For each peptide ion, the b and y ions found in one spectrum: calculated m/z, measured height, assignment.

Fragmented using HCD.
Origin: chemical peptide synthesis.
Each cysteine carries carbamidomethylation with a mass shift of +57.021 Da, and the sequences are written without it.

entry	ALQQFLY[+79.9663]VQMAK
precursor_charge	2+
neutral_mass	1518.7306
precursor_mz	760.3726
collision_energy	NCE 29
Product m/z & intensity & Ion \\
147.113 & 8 & y(1) \\
185.128 & 24 & b(2) \\
218.150 & 12 & y(2) \\
313.187 & 29 & b(3) \\
349.190 & 14 & y(3) \\
441.246 & 11 & b(4) \\
466.719 & 7 & y(7)++ \\
477.249 & 17 & y(4) \\
540.253 & 9 & y(8)++ \\
576.317 & 26 & y(5) \\
588.314 & 10 & b(5) \\
604.283 & 1 & y(9)++ \\
668.312 & 10 & y(10)++ \\
701.398 & 2 & b(6) \\
819.347 & 61 & y(6) \\
932.431 & 74 & y(7) \\
944.428 & 2 & b(7) \\
1043.496 & 2 & b(8) \\
1079.500 & 100 & y(8) \\
1171.555 & 2 & b(9) \\
1207.558 & 8 & y(9) \\
END

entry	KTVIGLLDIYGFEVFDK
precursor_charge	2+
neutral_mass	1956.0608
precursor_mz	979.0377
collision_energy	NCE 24
Product m/z & intensity & Ion \\
147.113 & 24 & y(1) \\
230.150 & 17 & b(2) \\
262.140 & 31 & y(2) \\
329.218 & 26 & b(3) \\
409.208 & 52 & y(3) \\
442.302 & 73 & b(4) \\
499.324 & 23 & b(5) \\
508.277 & 35 & y(4) \\
612.408 & 69 & b(6) \\
637.319 & 16 & y(5) \\
725.492 & 58 & b(7) \\
784.388 & 13 & y(6) \\
814.932 & 8 & y(14)++ \\
840.519 & 55 & b(8) \\
864.466 & 5 & y(15)++ \\
905.985 & 15 & b(16)++ \\
914.990 & 10 & y(16)++ \\
953.603 & 53 & b(9) \\
1004.472 & 70 & y(8) \\
1116.666 & 40 & b(10) \\
1117.556 & 51 & y(9) \\
1173.688 & 9 & b(11) \\
1232.583 & 93 & y(10) \\
1320.756 & 11 & b(12) \\
1345.667 & 81 & y(11) \\
1449.799 & 25 & b(13) \\
1458.751 & 28 & y(12) \\
1515.773 & 100 & y(13) \\
1548.867 & 32 & b(14) \\
1628.857 & 43 & y(14) \\
1695.936 & 14 & b(15) \\
1727.925 & 15 & y(15) \\
1810.963 & 15 & b(16) \\
1828.973 & 18 & y(16) \\
END

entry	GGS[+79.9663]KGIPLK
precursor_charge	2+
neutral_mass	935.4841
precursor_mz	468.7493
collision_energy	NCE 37
Product m/z & intensity & Ion \\
115.050 & 3 & b(2) \\
147.113 & 100 & y(1) \\
260.197 & 32 & y(2) \\
282.049 & 1 & b(3) \\
328.229 & 2 & y(6)++ \\
357.250 & 85 & y(3) \\
410.144 & 2 & b(4) \\
467.165 & 5 & b(5) \\
470.334 & 4 & y(4) \\
527.355 & 26 & y(5) \\
655.450 & 5 & y(6) \\
END

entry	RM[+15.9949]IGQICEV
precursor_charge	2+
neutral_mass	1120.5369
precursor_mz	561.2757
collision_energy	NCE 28
Product m/z & intensity & Ion \\
118.086 & 10 & y(1) \\
237.628 & 2 & b(4)++ \\
247.129 & 9 & y(2) \\
301.658 & 11 & b(5)++ \\
304.144 & 4 & b(2) \\
358.200 & 11 & b(6)++ \\
407.159 & 28 & y(3) \\
417.228 & 12 & b(3) \\
438.215 & 8 & b(7)++ \\
474.249 & 5 & b(4) \\
520.244 & 3 & y(4) \\
602.308 & 59 & b(5) \\
715.392 & 100 & b(6) \\
875.423 & 41 & b(7) \\
1004.465 & 21 & b(8) \\
END

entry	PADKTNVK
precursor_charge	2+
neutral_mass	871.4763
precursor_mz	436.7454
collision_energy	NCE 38
Product m/z & intensity & Ion \\
147.113 & 80 & y(1) \\
169.097 & 61 & b(2) \\
246.181 & 28 & y(2) \\
284.124 & 48 & b(3) \\
295.187 & 4 & y(5)++ \\
314.158 & 6 & b(6)++ \\
352.701 & 10 & y(6)++ \\
360.224 & 47 & y(3) \\
363.693 & 3 & b(7)++ \\
388.219 & 22 & y(7)++ \\
412.219 & 21 & b(4) \\
461.272 & 71 & y(4) \\
513.267 & 16 & b(5) \\
589.367 & 51 & y(5) \\
627.310 & 20 & b(6) \\
704.394 & 65 & y(6) \\
726.378 & 9 & b(7) \\
775.431 & 100 & y(7) \\
END

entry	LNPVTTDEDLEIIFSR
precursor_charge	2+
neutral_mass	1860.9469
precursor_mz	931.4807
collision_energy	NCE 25
Product m/z & intensity & Ion \\
228.134 & 9 & b(2) \\
262.151 & 2 & y(2) \\
325.187 & 4 & b(3) \\
409.219 & 8 & y(3) \\
424.255 & 6 & b(4) \\
522.303 & 6 & y(4) \\
525.303 & 2 & b(5) \\
635.388 & 3 & y(5) \\
719.857 & 1 & y(12)++ \\
764.430 & 3 & y(6) \\
817.917 & 100 & y(14)++ \\
874.939 & 3 & y(15)++ \\
877.514 & 3 & y(7) \\
992.541 & 4 & y(8) \\
1121.584 & 5 & y(9) \\
1227.574 & 1 & b(11) \\
1236.611 & 7 & y(10) \\
1337.658 & 11 & y(11) \\
1438.706 & 23 & y(12) \\
1537.774 & 2 & y(13) \\
1634.827 & 6 & y(14) \\
END

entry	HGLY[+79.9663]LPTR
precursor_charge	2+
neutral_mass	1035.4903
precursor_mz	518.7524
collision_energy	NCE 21
Product m/z & intensity & Ion \\
175.119 & 10 & y(1) \\
195.088 & 48 & b(2) \\
308.172 & 22 & b(3) \\
373.219 & 15 & y(3) \\
450.223 & 12 & y(7)++ \\
486.303 & 10 & y(4) \\
551.201 & 8 & b(4) \\
664.285 & 16 & b(5) \\
729.333 & 36 & y(5) \\
842.417 & 50 & y(6) \\
862.386 & 7 & b(7) \\
899.439 & 100 & y(7) \\
END

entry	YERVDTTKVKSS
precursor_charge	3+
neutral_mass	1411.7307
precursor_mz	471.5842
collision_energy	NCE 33
Product m/z & intensity & Ion \\
106.050 & 29 & y(1) \\
193.082 & 29 & y(2) \\
225.111 & 2 & b(3)++ \\
274.645 & 1 & b(4)++ \\
274.674 & 13 & y(5)++ \\
293.113 & 9 & b(2) \\
321.177 & 30 & y(3) \\
325.198 & 18 & y(6)++ \\
332.158 & 20 & b(5)++ \\
375.721 & 42 & y(7)++ \\
382.682 & 4 & b(6)++ \\
420.245 & 38 & y(4) \\
433.235 & 1 & y(8)++ \\
449.214 & 13 & b(3) \\
482.769 & 1 & y(9)++ \\
497.254 & 7 & b(8)++ \\
546.788 & 21 & b(9)++ \\
548.340 & 42 & y(5) \\
560.820 & 17 & y(10)++ \\
610.835 & 26 & b(10)++ \\
625.341 & 40 & y(11)++ \\
649.388 & 17 & y(6) \\
654.351 & 13 & b(11)++ \\
663.310 & 100 & b(5) \\
750.436 & 4 & y(7) \\
764.357 & 26 & b(6) \\
865.405 & 24 & b(7) \\
993.500 & 14 & b(8) \\
1092.568 & 9 & b(9) \\
END

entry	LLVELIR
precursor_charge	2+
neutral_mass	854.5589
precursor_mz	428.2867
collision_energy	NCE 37
Product m/z & intensity & Ion \\
175.119 & 36 & y(1) \\
227.175 & 28 & b(2) \\
288.203 & 7 & y(2) \\
401.287 & 32 & y(3) \\
455.286 & 3 & b(4) \\
530.330 & 45 & y(4) \\
629.398 & 100 & y(5) \\
742.482 & 24 & y(6) \\
END

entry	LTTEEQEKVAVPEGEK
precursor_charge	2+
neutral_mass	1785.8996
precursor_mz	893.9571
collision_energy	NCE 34
Product m/z & intensity & Ion \\
147.113 & 10 & y(1) \\
215.139 & 5 & b(2) \\
276.155 & 3 & y(2) \\
333.177 & 26 & y(3) \\
445.229 & 3 & b(4) \\
462.219 & 7 & y(4) \\
480.238 & 1 & b(8)++ \\
559.272 & 100 & y(5) \\
574.272 & 3 & b(5) \\
607.325 & 1 & y(11)++ \\
658.341 & 11 & y(6) \\
663.351 & 1 & b(12)++ \\
671.846 & 1 & y(12)++ \\
702.330 & 3 & b(6) \\
729.378 & 13 & y(7) \\
736.367 & 2 & y(13)++ \\
786.891 & 4 & y(14)++ \\
828.446 & 9 & y(8) \\
831.373 & 4 & b(7) \\
837.415 & 2 & y(15)++ \\
956.541 & 7 & y(9) \\
959.468 & 2 & b(8) \\
1058.536 & 7 & b(9) \\
1085.584 & 5 & y(10) \\
1129.573 & 7 & b(10) \\
1213.642 & 3 & y(11) \\
1228.642 & 4 & b(11) \\
1342.685 & 2 & y(12) \\
END

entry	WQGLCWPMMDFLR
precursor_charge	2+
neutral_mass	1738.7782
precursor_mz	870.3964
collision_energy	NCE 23
Product m/z & intensity & Ion \\
175.119 & 4 & y(1) \\
288.203 & 3 & y(2) \\
315.145 & 42 & b(2) \\
372.167 & 18 & b(3) \\
435.271 & 9 & y(3) \\
485.251 & 15 & b(4) \\
550.298 & 8 & y(4) \\
645.281 & 9 & b(5) \\
713.327 & 3 & y(11)++ \\
777.357 & 13 & y(12)++ \\
812.379 & 4 & y(6) \\
831.361 & 15 & b(6) \\
909.432 & 100 & y(7) \\
1059.454 & 2 & b(8) \\
1095.511 & 35 & y(8) \\
1190.494 & 2 & b(9) \\
1255.542 & 42 & y(9) \\
1305.521 & 2 & b(10) \\
1368.626 & 7 & y(10) \\
1425.648 & 71 & y(11) \\
1553.706 & 1 & y(12) \\
1565.674 & 2 & b(12) \\
END

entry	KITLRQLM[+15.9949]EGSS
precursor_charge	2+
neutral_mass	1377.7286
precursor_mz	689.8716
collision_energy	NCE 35
Product m/z & intensity & Ion \\
106.050 & 21 & y(1) \\
193.082 & 47 & y(2) \\
242.186 & 42 & b(2) \\
343.234 & 11 & b(3) \\
379.146 & 11 & y(4) \\
427.285 & 11 & b(7)++ \\
500.802 & 26 & b(8)++ \\
526.181 & 5 & y(5) \\
565.324 & 26 & b(9)++ \\
593.834 & 32 & b(10)++ \\
612.419 & 37 & b(5) \\
637.350 & 16 & b(11)++ \\
740.478 & 26 & b(6) \\
853.562 & 47 & b(7) \\
923.425 & 11 & y(8) \\
1000.597 & 21 & b(8) \\
1036.509 & 16 & y(9) \\
1129.640 & 5 & b(9) \\
1137.557 & 100 & y(10) \\
1186.661 & 68 & b(10) \\
1250.641 & 26 & y(11) \\
END